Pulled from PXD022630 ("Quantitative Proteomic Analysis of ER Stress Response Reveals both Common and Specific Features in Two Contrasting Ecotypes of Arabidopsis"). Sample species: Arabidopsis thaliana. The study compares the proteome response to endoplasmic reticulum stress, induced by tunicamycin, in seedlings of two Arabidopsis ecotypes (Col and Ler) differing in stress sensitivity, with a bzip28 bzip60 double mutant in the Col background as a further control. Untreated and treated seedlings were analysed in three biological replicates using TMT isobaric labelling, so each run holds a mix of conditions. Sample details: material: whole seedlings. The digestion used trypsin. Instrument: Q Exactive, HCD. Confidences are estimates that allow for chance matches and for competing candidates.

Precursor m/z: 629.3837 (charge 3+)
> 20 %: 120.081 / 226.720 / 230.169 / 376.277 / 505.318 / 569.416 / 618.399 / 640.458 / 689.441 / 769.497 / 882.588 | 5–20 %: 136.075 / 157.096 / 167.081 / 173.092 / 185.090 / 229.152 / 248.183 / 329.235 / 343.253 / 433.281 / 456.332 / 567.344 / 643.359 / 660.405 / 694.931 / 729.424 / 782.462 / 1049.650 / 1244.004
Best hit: (tmt)-ILLAELPSMAIEK(tmt)
Conf.: 99%
Next best: none found
PTMs: a TMT 6/10/11-plex tag on the N-terminus and a TMT 6/10/11-plex tag on K13; Molecular formula: C81[13C]8H154N16[15N]2O23S; Theoretical neutral mass: 1885.1364 Da; Mass error: -3.8 ppm; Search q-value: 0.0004; Residues the ladder does not order: P7-M9
Peak identities:
y1: 376.277
y2: 505.318
y3: 618.399
y4: 689.441
b1: 343.253
b2: 456.332
b3: 569.416
b4: 640.458
b5: 769.497
b6: 882.588
PS-28 internal: 157.096
PS-18 internal: 167.081
PS internal: 185.090
cleaved tag: 230.169